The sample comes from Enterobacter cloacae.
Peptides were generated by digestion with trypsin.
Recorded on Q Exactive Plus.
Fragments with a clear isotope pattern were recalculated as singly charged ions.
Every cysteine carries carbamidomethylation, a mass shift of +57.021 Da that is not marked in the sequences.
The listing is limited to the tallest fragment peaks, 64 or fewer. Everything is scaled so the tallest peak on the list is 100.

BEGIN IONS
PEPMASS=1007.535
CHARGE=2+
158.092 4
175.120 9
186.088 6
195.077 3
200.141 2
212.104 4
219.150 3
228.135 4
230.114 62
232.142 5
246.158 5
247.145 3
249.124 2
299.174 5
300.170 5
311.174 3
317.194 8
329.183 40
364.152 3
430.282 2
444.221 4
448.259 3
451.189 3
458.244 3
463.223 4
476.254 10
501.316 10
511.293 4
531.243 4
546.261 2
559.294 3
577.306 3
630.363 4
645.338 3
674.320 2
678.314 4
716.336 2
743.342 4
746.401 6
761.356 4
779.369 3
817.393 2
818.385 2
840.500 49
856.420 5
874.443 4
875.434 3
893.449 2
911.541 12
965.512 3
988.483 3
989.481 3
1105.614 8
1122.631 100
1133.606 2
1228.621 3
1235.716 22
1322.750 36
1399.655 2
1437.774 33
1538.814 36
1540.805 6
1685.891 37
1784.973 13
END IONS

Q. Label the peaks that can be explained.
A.
ion	m/z
y1	175.120
y2	246.158
y3	317.194
y4	430.282
y5	501.316
y6	630.363
y8	840.500
y9	911.541
y11	1122.631
y12	1235.716
y13	1322.750
y14	1437.774
y15	1538.814
y16	1685.891
y17	1784.973
b2	230.114
b3	329.183
b4	476.254
b5	577.306
b7	779.369
y1-NH3	158.092
y3-NH3	300.170
y11-NH3	1105.614
b2-H2O	212.104
b3-H2O	311.174
b4-H2O	458.244
b5-H2O	559.294
b6-H2O	674.320
b7-H2O	761.356
b8-H2O	874.443
b9-H2O	988.483
a4	448.259
int QV-CO	200.141
int VF-CO	219.150
int QV	228.135
int VF	247.145
int FT	249.124
int FTD	364.152
int VFTD	463.223
b9-H2O M+1	989.481

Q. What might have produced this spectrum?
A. TQVFTDSLNPAPLEALAAR
Confidence in the match: very strong, 99%

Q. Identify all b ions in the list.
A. b2, b3, b4, b5 and b7.

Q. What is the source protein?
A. Lipoate-protein ligase A (lplA, A0AA42R1X9), residues 279 to 297.

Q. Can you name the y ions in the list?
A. y1, y2, y3, y4, y5, y6, y8, y9, y11, y12, y13, y14, y15, y16 and y17.

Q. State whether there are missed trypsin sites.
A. None present.